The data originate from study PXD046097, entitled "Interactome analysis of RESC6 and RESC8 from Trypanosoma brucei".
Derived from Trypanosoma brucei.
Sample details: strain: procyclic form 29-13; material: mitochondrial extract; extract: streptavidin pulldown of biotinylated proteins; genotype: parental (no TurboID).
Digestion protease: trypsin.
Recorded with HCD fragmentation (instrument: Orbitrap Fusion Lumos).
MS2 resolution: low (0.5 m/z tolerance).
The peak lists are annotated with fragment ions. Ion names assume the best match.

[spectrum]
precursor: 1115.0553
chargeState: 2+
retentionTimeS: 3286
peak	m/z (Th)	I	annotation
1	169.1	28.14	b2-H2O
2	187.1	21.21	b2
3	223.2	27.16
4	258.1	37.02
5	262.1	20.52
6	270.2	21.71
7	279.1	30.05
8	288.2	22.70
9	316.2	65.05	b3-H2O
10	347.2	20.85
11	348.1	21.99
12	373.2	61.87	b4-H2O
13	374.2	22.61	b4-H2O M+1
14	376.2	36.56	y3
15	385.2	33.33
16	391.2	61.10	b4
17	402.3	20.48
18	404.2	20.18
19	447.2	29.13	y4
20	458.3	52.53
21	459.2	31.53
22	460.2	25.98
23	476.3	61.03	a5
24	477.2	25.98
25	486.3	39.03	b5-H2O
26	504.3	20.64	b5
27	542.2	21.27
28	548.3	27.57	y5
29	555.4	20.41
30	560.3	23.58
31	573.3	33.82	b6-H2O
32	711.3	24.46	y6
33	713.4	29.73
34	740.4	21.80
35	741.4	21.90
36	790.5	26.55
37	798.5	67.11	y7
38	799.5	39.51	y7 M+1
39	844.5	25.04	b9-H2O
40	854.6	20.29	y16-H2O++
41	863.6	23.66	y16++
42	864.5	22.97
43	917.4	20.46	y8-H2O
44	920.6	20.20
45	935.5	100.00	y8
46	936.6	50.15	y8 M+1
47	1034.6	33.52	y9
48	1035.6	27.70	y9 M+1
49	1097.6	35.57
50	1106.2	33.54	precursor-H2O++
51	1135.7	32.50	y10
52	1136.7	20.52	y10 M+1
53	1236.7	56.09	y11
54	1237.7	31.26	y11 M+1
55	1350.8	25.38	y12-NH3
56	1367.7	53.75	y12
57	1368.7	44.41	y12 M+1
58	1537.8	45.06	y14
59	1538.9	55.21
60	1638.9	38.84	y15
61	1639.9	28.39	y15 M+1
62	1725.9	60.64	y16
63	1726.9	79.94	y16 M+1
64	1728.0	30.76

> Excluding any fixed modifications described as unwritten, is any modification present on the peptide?
Negative.

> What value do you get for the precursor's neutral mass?
The calculation (m/z − 1.00728) × 2 returns 2228.096 Da.

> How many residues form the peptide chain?
21 residues long.

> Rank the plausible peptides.
EGFGISTGLMTTVHSYTATQK
Match confidence: very high, 99%

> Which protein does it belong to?
Glyceraldehyde-3-phosphate dehydrogenase, glycosomal (P22512), residues 181 to 201; the same sequence is also encoded elsewhere (other genes: 1).

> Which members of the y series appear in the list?
y3, y4, y5, y6, y7, y8, y9, y10, y11, y12, y14, y15 and y16.

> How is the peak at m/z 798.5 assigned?
m/z 798.5 is assigned as y7, that is, the last 7 residues (SYTATQK), charge 1+.